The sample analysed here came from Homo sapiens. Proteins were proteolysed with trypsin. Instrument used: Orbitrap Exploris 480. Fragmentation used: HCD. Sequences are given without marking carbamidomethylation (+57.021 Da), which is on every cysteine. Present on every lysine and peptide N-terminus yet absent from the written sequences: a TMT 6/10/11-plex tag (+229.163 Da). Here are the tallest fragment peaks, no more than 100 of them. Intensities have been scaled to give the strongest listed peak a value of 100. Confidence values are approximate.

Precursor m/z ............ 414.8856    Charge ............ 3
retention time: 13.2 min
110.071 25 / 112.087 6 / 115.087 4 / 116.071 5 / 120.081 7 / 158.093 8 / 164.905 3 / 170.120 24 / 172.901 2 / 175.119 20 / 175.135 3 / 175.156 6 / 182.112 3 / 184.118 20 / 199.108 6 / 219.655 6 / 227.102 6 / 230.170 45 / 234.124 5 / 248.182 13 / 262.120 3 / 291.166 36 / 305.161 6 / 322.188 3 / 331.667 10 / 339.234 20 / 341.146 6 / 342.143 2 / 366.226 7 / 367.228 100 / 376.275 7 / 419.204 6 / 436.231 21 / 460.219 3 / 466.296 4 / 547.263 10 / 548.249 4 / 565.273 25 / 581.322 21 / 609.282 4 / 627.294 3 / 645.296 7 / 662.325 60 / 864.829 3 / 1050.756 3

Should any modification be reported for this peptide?
The answer is no.

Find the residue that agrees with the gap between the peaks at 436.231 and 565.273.
Here the gap is 129.042, a match for glutamate (E) with its residue mass of 129.043.

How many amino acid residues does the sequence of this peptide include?
Peptide length = 8 residues.

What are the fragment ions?
175.119: y1 +R | 322.188: y2 +F | 436.231: y3 +N | 565.273: y4 +E | 662.325: y5 +P | 331.667: y5^2 | 367.228: b1 +H | 184.118: b1^2 | 466.296: b2 +V | 581.322: b3 +D | 291.166: b3^2 | 158.093: y1-17 | 305.161: y2-17 | 419.204: y3-17 | 547.263: y4-18 | 548.249: y4-17 | 645.296: y5-17 | 339.234: a1 | 199.108: internal PE-28 | 227.102: internal PE | 234.124: internal NF-28 | 262.120: internal NF | 341.146: internal PEN | 110.071: imm H | 112.087: imm R-17 | 120.081: imm F | 230.170: intact tag

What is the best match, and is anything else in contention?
{"HVDPENFR": 0.99}

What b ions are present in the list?
b1, b2 and b3.

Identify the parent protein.
Hemoglobin subunit delta (HBD, P02042), residues 98 to 105; number of other genes with the same peptide: 2.

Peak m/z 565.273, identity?
At m/z 565.273 the ion is y4, which denotes the last 4 residues (ENFR), charge 1+.

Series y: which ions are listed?
y1, y2, y3, y4 and y5.